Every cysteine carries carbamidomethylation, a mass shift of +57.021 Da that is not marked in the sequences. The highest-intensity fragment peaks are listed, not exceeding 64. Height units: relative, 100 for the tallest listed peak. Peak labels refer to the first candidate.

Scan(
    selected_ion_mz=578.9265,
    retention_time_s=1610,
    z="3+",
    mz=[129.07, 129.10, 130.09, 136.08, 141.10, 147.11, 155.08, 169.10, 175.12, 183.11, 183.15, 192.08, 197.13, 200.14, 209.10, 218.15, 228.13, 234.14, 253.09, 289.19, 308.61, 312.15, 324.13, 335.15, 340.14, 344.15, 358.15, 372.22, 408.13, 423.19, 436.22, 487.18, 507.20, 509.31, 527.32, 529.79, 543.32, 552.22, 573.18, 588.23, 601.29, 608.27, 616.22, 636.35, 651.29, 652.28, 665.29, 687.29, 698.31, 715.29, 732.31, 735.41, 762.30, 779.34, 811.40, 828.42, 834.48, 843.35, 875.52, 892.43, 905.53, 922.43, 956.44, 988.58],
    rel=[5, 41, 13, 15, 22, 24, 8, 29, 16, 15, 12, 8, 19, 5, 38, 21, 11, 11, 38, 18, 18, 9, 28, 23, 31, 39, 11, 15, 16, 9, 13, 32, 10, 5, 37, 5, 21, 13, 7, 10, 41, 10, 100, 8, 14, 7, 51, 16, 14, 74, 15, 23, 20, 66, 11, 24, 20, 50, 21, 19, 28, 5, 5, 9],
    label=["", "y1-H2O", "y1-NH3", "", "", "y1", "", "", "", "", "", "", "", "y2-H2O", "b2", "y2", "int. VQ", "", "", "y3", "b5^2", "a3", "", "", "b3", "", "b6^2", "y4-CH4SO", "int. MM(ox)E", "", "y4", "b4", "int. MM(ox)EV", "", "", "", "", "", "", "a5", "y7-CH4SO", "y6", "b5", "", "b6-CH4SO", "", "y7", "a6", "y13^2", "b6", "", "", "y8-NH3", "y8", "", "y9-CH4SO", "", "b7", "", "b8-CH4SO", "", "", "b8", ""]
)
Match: AHMM(ox)EVQINGGDM(ox)AAK [0.95]
Formula: C69H115N21O25S3
Precursor mass error: +2.4 ppm
Bonds covered: 13 of 15
Source protein: Ribosomal protein L3 (PANT1444_LOCUS20510, A0A7S0NGC1)
Taxon: Phaeocystis antarctica
Neutral mass: 1733.758 Da
Order not shown by the fragments: A1-H2, G11-D12

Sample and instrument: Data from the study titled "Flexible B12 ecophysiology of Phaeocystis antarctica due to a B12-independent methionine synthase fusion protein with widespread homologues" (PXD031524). The origin of the sample is Phaeocystis antarctica. The proteins had been digested by trypsin. The spectra were recorded on Q Exactive.